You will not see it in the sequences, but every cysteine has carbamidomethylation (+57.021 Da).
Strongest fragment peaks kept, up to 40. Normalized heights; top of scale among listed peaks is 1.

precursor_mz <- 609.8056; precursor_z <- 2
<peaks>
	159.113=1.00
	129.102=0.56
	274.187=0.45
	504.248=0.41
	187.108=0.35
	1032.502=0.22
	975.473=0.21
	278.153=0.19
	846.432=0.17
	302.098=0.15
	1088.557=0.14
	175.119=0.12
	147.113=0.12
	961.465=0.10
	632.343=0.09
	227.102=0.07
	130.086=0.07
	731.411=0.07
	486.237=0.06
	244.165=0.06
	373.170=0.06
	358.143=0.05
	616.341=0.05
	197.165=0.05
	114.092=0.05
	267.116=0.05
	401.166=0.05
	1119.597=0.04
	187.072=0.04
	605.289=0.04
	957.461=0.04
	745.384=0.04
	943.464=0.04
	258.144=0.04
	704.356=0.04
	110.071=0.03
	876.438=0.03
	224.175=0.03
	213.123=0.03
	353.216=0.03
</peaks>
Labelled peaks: [(147.113, "y1"), (278.153, "y2"), (504.248, "y4"), (632.343, "y5"), (731.411, "y6"), (846.432, "y7"), (961.465, "y8"), (1032.502, "y9"), (187.108, "b2"), (258.144, "b3"), (373.170, "b4"), (129.102, "y1-H2O"), (130.086, "y1-NH3"), (486.237, "y4-H2O"), (159.113, "a2"), (187.072, "internal AD"), (227.102, "internal PE"), (302.098, "internal ADD"), (358.143, "internal PEM"), (401.166, "internal VADD")]
Call: SVADDVKPEMK
Reliability: 0.99
Modifications: none | Chemical formula: C51H87N13O19S | Precursor mass error: +0.4 ppm | Share of listed intensity explained: 71% | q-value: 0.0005 | Measured neutral mass: 1217.597 Da | Residues the ladder does not order: S1-V2, P8-E9

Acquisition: The study covers Spodoptera frugiperda and Trichoplusia ni. Sample details: strain: Sf21; material: cells; extract: tryptic peptides, high pH reversed-phase prefractionated; method: MaxQuant Andromeda peak list, HCD FTMS. Digestion was done with trypsin. Fragment peaks have been charge-reduced to 1+ wherever their charge could be determined.